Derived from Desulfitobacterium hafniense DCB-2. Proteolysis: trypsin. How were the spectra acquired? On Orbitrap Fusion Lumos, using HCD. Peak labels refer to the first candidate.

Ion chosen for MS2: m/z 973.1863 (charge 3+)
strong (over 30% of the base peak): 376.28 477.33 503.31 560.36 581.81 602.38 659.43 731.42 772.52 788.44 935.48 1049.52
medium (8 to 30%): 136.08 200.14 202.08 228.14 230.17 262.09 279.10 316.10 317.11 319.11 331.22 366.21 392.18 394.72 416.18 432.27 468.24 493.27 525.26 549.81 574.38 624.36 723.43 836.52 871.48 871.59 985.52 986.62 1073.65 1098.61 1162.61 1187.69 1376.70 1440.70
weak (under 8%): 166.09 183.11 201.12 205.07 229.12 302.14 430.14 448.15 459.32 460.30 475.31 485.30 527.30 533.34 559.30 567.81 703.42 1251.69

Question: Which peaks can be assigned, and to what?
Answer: 376.28 y1, 477.33 y2, 624.36 y3, 723.43 y4, 836.52 y5, 1251.69 y9, 331.22 b1, 432.27 b2, 503.31 b3, 602.38 b4, 731.42 b5, 788.44 b6, 935.48 b7, 1049.52 b8, 1162.61 b9, 1440.70 b11, 459.32 y2-H2O, 460.30 y2-NH3, 560.36 y3-CH4SO, 659.43 y4-CH4SO, 772.52 y5-CH4SO, 871.59 y6-CH4SO, 986.62 y7-CH4SO, 1073.65 y8-CH4SO, 1187.69 y9-CH4SO, 485.30 b3-H2O, 871.48 b7-CH4SO, 985.52 b8-CH4SO, 1098.61 b9-CH4SO, 1376.70 b11-CH4SO, 475.31 a3, 574.38 a4, 703.42 a5, 200.14 int(NI-CO), 201.12 int(VE-CO), 202.08 int(NS), 205.07 int(GM[Oxidation]), 228.14 int(NI), 229.12 int(VE), 262.09 int(M[Oxidation]N), 279.10 int(YD), 302.14 int(SDV), 317.11 int(NSD), 319.11 int(GM[Oxidation]N), 392.18 int(IYD), 416.18 int(NSDV), 448.15 int(EGM[Oxidation]N), 136.08 Imm-Y, 230.17 cleaved tag

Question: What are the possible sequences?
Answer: [TMT6plex]-TTAVEGM[Oxidation]NIYDLLNSDVIVM[Oxidation]TK[TMT6plex]
Confidence: 99%